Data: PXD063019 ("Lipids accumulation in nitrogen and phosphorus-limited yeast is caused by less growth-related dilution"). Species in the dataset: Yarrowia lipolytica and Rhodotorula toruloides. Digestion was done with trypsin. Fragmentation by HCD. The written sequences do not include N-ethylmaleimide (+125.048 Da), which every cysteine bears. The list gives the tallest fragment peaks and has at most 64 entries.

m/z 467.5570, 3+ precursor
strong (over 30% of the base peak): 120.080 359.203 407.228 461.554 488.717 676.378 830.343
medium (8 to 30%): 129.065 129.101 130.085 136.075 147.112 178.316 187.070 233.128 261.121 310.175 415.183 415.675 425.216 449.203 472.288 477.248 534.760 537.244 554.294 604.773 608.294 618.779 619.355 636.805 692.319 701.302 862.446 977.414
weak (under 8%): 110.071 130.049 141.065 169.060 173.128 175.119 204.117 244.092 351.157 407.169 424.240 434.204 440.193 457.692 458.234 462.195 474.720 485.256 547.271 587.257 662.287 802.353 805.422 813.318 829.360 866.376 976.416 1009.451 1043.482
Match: QGFDRNEFPYK
Confidence in the match: 99%
Competing matches: n/a
Chemical formula: C64H89N17O19
Theoretical neutral mass: 1399.6521 Da
Error: -2.1 ppm
Intensity explained: 64%
Bonds covered: 8 of 10
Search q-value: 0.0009
Measured neutral mass: 1399.649 Da
Residues the ladder does not order: R5-E7
Marked peaks: 120.080 (Imm-F), 129.101 (y1-H2O), 130.085 (y1-NH3), 136.075 (Imm-Y), 147.112 (y1), 169.060 (b2-NH3), 204.117 (y3^2+), 233.128 (internal-PY-CO), 244.092 (internal-NE), 261.121 (internal-PY), 310.175 (y2), 351.157 (b6-NH3^2+), 407.228 (y3), 415.183 (b7-H2O^2+), 415.675 (b7-NH3^2+), 461.554 (p-H2O^3+), 477.248 (y7^2+), 488.717 (b8-H2O^2+), 534.760 (y8^2+), 537.244 (b9-H2O^2+), 554.294 (y4), 587.257 (b5-NH3), 608.294 (y9^2+), 618.779 (b10-H2O^2+), 636.805 (y10^2+), 701.302 (b6-NH3), 829.360 (b7-H2O), 830.343 (b7-NH3), 976.416 (b8-H2O), 977.414 (b8-NH3)